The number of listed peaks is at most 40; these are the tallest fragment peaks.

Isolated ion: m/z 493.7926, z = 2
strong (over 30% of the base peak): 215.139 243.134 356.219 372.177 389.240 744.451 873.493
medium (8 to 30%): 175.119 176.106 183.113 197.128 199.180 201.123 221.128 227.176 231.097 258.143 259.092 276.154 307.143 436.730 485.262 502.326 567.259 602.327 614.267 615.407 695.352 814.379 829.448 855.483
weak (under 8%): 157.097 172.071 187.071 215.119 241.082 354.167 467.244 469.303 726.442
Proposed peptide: IEEIIIEK
Conf.: firm, 99%
PTMs: none
Chemical formula: C45H79N9O15
Calculated monoisotopic mass: 985.5696 Da
Explained intensity: 76%
Species: Aquifex aeolicus
Identified fragments: int. II-28 199.180, a(2) 215.139, int. II 227.176, int. EE-28 231.097, int. EE-18 241.082, b(2) 243.134, y(2)-18 258.143, int. EE 259.092, y(2) 276.154, b(3)-18 354.167, int. EII 356.219, b(3) 372.177, y(3) 389.240, int. EIII 469.303, b(4) 485.262, y(4) 502.326, y(5) 615.407, y(6)-18 726.442, y(6) 744.451, y(7)-18 855.483, y(7) 873.493

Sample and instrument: Sample origin: Aquifex aeolicus. Sample details: strain: VF5; material: cells; medium: SME mineral medium with thiosulfate under H2/CO2; time: late exponential phase; extract: total protein extract (5% SDS), S-Trap digestion. Protein digestion was performed with trypsin. Spectra were recorded on Q Exactive using HCD fragmentation.